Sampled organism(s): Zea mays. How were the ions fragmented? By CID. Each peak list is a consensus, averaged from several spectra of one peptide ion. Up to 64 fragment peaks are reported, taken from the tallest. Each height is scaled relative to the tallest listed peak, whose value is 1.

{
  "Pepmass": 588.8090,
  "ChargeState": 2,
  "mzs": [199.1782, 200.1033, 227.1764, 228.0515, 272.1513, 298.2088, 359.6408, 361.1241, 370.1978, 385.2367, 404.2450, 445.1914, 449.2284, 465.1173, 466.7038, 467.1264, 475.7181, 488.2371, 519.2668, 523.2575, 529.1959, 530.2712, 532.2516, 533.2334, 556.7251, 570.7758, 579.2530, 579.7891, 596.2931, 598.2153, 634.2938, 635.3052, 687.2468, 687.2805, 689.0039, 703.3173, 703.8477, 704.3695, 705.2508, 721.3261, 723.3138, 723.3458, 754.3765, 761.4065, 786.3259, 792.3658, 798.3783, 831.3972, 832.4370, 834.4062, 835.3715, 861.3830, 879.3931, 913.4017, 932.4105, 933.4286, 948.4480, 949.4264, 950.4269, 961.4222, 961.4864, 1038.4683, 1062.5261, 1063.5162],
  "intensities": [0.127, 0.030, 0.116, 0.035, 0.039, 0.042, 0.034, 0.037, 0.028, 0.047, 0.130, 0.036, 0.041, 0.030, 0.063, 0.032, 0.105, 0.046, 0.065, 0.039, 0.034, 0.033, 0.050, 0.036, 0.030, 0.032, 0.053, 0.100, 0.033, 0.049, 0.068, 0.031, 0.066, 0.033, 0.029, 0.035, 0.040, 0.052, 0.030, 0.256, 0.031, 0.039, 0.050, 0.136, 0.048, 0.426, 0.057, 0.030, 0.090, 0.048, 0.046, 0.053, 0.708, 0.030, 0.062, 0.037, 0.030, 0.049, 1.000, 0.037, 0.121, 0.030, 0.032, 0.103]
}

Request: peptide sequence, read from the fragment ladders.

The precursor appears at m/z 588.8090 with charge 2+; its neutral mass is 1175.603 Da.

y ions: C-terminus first, starting mass water plus a proton (19.018):
y? 404.2450: +385.2272 = a stretch that the mass alone does not identify
y? 519.2668: +115.0218 = D
y? 634.2938: +115.0270 = D
y? 721.3261: +87.0323 = S
y? 792.3658: +71.0397 = A
y? 879.3931: +87.0273 = S
y? 950.4269: +71.0338 = A
y? 1063.5162: +113.0893 = L/I
From the last y ion up to MH+: 113.09 = L/I

Start at 1.007 (a proton) and follow the b series from the N-terminus:
b2 227.1764: +226.1691 = possibly L/I + L/I
b3 298.2088: +71.0324 = A
b4 385.2367: +87.0279 = S

From these steps alone: LLASASDD[385.2272 Da]. Read L as L or I.

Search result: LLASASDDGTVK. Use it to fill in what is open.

385.2272: GTVK, 385.233 by calculation
The whole peptide comes to 1175.603 Da, against 1175.603 measured.

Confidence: 99%
Peak labels:
950.43 y10+
879.39 y9+
792.37 y8+
721.33 y7+
404.25 y4+
199.18 a2+
227.18 b2+
475.72 y10++
1063.52 y11+
579.79 parent-H2O++
634.29 y6+
519.27 y5+
932.41 y10-H2O+
861.38 y9-H2O+
532.25 y11++
385.24 b4+
298.21 b3+
523.26 y11-H2O++
361.12 internal-SASD
933.43 y10-H2O+ 13C
703.32 y7-H2O+
635.31 y6+ 13C
913.40 b10-H2O+